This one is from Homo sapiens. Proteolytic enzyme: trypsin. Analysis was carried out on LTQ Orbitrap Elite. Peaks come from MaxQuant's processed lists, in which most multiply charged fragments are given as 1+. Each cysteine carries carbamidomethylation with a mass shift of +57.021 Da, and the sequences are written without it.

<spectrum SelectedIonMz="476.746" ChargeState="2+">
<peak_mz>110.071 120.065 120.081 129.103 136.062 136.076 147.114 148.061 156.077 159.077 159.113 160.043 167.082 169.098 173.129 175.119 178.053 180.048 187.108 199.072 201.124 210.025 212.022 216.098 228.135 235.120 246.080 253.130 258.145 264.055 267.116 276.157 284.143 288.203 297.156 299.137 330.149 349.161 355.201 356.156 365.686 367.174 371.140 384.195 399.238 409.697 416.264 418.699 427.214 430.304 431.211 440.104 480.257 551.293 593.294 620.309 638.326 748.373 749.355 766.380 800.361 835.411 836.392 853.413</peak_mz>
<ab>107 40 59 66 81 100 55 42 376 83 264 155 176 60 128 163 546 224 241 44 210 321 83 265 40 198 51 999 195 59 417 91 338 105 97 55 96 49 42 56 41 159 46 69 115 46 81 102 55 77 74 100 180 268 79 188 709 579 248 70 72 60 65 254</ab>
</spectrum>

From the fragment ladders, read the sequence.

The precursor has m/z 476.746 and charge 2+, which gives a neutral mass of 951.477 Da.

The y series is read from the C-terminus and starts from water plus a proton (19.018):
y1 156.077: +137.059 = H
y2 253.130: +97.053 = P
y3 367.174: +114.044 = N
y4 480.257: +113.083 = L/I
y5 551.293: +71.036 = A
y6 638.326: +87.033 = S
y7 766.380: +128.054 = Q
y8 853.413: +87.033 = S
What remains between the final y ion and the whole peptide (MH+)? 99.07 = V

The assignment is VSQSALNPH, and calculation gives its mass as 951.477 Da. Note that the steps do not separate L from I.

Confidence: 0.99
Interpreted peaks:
immonium H	110.071
y1	156.077
int SA	159.077
a2	159.113
b2-H2O	169.098
b2	187.108
int SQ	216.098
int LN	228.135
y2-H2O	235.120
y2	253.130
b3-H2O	297.156
y3-H2O	349.161
y3	367.174
y8-NH3^2	418.699
y8^2	427.214
y4	480.257
y5	551.293
y6-H2O	620.309
y6	638.326
y7-H2O	748.373
y7-NH3	749.355
y7	766.380
y8-H2O	835.411
y8-NH3	836.392
y8	853.413